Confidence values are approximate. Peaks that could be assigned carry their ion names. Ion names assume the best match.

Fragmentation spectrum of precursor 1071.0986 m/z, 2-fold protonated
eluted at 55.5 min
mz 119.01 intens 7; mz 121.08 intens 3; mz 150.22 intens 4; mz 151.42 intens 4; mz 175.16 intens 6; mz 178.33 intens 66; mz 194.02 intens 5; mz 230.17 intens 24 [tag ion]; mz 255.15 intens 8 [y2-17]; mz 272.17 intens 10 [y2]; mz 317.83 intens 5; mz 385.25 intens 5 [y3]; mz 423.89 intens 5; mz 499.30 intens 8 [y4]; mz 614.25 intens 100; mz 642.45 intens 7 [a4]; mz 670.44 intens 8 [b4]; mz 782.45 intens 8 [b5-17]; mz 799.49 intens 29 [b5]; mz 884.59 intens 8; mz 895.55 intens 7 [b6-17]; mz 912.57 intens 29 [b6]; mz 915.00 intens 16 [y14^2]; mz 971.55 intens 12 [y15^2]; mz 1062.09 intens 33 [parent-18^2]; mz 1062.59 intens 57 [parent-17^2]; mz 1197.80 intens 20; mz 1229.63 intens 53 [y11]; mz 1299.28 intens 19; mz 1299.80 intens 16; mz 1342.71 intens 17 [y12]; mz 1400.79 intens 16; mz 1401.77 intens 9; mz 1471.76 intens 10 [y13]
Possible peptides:
* QAIK[TMT6plex]ELPQFATGENLPR: 0.99
Modifications: a TMT 6/10/11-plex tag on K4; Chemical formula: C93[13C]4H158N25[15N]O28; Calculated monoisotopic mass: 2140.1843 Da; Precursor error: -0.8 ppm; Explained intensity: 54%; Backbone bonds with an ion: 8 of 16; Neutral mass: 2140.183 Da; Residues the ladder does not order: Q1-A2, P7-E13, P16-R17

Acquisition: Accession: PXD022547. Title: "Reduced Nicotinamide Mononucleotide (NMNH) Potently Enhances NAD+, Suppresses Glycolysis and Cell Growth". The biological material was derived from Homo sapiens. The study tests whether reduced nicotinamide mononucleotide (NMNH) raises NAD+ and NADH more strongly than NMN and how it affects glycolysis, the TCA cycle and cell growth. Proteomics of human cultured cells treated with NMNH or control used TMT sixplex labelling, so each run holds a mix of conditions, apparently split into HPLC fractions. Sample details: material: cultured cells. Digestion protease: trypsin. Run on Orbitrap Fusion Lumos, fragmented with HCD.